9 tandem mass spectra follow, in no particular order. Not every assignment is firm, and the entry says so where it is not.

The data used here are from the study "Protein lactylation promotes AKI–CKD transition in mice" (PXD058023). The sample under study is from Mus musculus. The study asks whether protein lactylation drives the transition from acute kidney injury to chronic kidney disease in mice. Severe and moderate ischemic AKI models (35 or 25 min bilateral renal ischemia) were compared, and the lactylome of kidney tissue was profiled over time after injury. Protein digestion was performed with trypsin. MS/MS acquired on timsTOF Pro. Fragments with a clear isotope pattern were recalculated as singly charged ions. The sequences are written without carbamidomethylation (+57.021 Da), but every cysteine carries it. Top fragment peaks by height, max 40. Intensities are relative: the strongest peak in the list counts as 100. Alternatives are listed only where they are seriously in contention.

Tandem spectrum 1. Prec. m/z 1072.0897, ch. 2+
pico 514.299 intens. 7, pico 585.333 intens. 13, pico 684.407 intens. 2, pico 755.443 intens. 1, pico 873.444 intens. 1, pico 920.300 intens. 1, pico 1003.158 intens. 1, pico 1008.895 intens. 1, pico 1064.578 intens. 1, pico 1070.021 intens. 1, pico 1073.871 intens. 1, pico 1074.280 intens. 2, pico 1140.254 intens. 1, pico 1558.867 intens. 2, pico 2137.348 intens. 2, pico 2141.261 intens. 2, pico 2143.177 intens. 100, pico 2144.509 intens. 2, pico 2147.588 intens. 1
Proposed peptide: DFLAGGVAAAISK[hydroxyisobutyryl]TAVAPIER, probability 0.40
Assignments: y4 514.299 | y5 585.333 | y6 684.407 | y7 755.443 | b10 873.444 | b16 1558.867 | precursor 2143.177

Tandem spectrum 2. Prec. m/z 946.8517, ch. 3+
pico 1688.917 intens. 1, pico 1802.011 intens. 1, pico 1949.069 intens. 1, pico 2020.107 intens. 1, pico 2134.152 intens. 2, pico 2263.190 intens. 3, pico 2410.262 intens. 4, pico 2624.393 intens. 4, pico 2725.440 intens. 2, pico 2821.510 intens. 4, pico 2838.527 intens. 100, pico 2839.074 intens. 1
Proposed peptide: ITK[hydroxyisobutyryl]FENAFLSHVISQHQSLLGNIR, probability 0.35
Assignments: y15 1688.917 | y16 1802.011 | y17 1949.069 | y18 2020.107 | y19 2134.152 | y20 2263.190 | y21 2410.262 | y22 2624.393 | y23 2725.440 | precursor 2838.527

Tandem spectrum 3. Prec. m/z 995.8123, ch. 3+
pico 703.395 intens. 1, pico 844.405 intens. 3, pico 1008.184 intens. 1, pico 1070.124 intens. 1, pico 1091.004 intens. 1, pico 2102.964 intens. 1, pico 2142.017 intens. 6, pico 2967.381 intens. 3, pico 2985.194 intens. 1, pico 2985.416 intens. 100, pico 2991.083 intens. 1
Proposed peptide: LATDK[hydroxyisobutyryl]NDPHLCDFIETYYLSEQVK, probability 0.35
Assignments: y6 703.395 | b7 844.405 | b17-17 2102.964 | y17 2142.017 | precursor 2985.416

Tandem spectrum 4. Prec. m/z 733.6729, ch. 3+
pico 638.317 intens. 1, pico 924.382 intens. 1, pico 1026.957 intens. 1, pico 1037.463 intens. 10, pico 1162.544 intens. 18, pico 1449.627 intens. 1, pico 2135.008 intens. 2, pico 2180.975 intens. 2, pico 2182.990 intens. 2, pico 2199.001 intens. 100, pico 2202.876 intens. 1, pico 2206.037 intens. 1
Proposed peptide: M[Oxidation]EEFKDQLPADECN[Deamidated]K[hydroxyisobutyryl]LK selected as M+1, probability 0.35
Assignments: b7 924.382 | b8 1037.463 | b12 1449.627

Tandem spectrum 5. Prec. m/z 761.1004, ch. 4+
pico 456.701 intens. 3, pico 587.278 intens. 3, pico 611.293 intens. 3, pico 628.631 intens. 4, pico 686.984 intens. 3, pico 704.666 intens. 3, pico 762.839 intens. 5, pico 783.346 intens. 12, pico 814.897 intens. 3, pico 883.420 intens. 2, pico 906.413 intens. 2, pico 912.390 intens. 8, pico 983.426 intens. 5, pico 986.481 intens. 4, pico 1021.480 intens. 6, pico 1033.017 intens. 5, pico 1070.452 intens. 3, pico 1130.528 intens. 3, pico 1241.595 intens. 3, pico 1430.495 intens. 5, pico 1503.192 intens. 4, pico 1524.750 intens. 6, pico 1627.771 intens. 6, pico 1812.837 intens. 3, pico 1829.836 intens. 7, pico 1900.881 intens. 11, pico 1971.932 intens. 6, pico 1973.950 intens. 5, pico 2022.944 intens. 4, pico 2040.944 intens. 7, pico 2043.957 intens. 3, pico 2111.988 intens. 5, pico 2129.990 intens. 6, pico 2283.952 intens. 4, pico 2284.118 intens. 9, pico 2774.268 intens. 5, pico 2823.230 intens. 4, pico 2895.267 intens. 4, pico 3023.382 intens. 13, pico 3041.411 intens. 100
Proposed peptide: EHTSHLEAELEK[hydroxyisobutyryl]HMAAASAECQNYAK, probability 0.30
Assignments: y7^2+ 456.701 | b18^3+ 686.984 | y6 783.346 | y15^2+ 883.420 | b15-18^2+ 906.413 | y7 912.390 | y8 983.426 | b17^2+ 986.481 | b18-17^2+ 1021.480 | y9 1070.452 | b13 1627.771 | b15-17 1812.837 | b15 1829.836 | b16 1900.881 | b17 1971.932 | b18-18 2040.944 | b19-18 2111.988 | b19 2129.990 | b25 2895.267

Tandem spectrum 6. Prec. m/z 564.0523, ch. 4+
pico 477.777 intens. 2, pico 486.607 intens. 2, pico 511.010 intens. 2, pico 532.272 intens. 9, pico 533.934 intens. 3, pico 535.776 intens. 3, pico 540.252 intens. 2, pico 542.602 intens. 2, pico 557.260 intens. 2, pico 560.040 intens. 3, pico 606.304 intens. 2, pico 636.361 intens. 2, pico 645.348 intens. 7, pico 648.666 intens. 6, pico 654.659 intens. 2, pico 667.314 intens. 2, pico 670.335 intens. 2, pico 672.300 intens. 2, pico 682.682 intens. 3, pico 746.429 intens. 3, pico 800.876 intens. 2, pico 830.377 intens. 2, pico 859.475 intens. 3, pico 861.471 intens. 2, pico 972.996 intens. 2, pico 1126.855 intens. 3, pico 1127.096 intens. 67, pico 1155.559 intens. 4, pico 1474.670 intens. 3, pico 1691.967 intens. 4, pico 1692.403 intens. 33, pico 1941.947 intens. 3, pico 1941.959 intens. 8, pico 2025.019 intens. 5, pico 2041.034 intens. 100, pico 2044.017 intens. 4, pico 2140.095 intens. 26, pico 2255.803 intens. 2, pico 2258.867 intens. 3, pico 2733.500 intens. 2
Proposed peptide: no confident match

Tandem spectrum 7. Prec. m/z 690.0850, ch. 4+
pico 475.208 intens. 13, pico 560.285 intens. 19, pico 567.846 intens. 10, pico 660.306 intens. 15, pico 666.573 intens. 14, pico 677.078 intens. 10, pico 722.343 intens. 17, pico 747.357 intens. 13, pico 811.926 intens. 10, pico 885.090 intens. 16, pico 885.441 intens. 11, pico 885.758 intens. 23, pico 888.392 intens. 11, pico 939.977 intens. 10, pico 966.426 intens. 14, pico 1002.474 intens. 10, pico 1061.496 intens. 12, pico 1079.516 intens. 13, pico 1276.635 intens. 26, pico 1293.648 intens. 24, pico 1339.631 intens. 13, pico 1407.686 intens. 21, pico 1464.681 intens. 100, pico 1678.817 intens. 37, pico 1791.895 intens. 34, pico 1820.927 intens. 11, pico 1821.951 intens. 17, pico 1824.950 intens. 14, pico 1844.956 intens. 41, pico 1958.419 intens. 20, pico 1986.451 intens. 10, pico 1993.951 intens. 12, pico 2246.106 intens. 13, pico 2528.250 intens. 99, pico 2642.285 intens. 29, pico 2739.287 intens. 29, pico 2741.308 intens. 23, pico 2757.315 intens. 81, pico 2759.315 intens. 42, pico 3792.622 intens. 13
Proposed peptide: NDGLNHLDSLK[hydroxyisobutyryl]GTFASLSELHCDK, probability 0.40
Assignments: b9-17^2+ 475.208 | y14^3+ 560.285 | y7 888.392 | y16^2+ 939.977 | b9 966.426 | b10-18 1061.496 | b10 1079.516 | b11-17 1276.635 | b11 1293.648 | y13 1464.681 | y14 1678.817 | y15 1791.895 | y17 1993.951 | y22 2528.250 | precursor 2757.315

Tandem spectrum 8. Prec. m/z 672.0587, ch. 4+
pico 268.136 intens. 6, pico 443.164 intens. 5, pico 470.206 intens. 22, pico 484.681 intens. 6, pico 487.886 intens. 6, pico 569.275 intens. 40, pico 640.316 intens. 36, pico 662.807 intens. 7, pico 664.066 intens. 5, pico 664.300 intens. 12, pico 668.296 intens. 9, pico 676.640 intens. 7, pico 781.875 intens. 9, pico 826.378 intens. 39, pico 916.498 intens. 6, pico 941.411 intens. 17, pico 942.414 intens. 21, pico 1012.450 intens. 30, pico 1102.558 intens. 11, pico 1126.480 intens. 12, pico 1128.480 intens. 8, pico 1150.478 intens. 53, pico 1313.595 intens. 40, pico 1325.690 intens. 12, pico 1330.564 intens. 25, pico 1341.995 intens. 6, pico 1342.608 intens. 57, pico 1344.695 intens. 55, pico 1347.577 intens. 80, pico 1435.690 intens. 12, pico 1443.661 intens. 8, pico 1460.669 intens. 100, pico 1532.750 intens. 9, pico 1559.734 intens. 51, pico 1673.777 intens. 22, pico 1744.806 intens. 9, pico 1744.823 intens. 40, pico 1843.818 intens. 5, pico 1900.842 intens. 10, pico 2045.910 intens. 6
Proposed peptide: HMN[Deamidated]GYGSHTFK[hydroxyisobutyryl]LVNADGEAVYCK, probability 0.40
Assignments: b8^2+ 443.164 | y3 470.206 | b9-18^2+ 484.681 | y4 569.275 | y5 640.316 | y7 826.378 | y8 941.411 | y9 1012.450 | y10 1126.480 | b11-17 1330.564 | b11 1347.577 | b12-17 1443.661 | b12 1460.669 | b13 1559.734 | b14 1673.777 | b15 1744.806 | b18 2045.910

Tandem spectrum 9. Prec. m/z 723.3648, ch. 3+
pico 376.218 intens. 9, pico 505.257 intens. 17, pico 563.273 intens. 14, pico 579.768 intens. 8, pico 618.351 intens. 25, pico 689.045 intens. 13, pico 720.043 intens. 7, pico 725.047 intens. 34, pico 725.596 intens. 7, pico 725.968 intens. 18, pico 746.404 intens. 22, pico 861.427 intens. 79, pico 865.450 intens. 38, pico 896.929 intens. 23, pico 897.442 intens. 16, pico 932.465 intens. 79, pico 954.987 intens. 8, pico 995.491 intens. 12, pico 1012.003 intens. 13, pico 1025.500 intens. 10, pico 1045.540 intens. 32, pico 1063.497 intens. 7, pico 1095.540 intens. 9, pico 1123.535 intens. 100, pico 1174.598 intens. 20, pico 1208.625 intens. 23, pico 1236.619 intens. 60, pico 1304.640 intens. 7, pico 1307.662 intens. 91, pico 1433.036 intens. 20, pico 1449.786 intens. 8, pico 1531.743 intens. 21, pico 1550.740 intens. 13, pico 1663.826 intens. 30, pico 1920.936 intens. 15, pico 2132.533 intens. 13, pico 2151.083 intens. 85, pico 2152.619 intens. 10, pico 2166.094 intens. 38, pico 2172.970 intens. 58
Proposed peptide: QK[hydroxyisobutyryl]HSQAVEELADQLEQTK, probability 0.90
Chemical formula: C91H150N26O35
Precursor error: -1.4 ppm
Bond coverage: 10 of 17
Taxon: Mus musculus
Assignments: y3 376.218 | y4 505.257 | y5 618.351 | y6 746.404 | y7 861.427 | b7 865.450 | b15^2+ 896.929 | y8 932.465 | y17-17^2+ 1012.003 | y9 1045.540 | a9 1095.540 | b9 1123.535 | y10 1174.598 | a10 1208.625 | b10 1236.619 | b11 1307.662 | b13 1550.740 | b14 1663.826 | b16 1920.936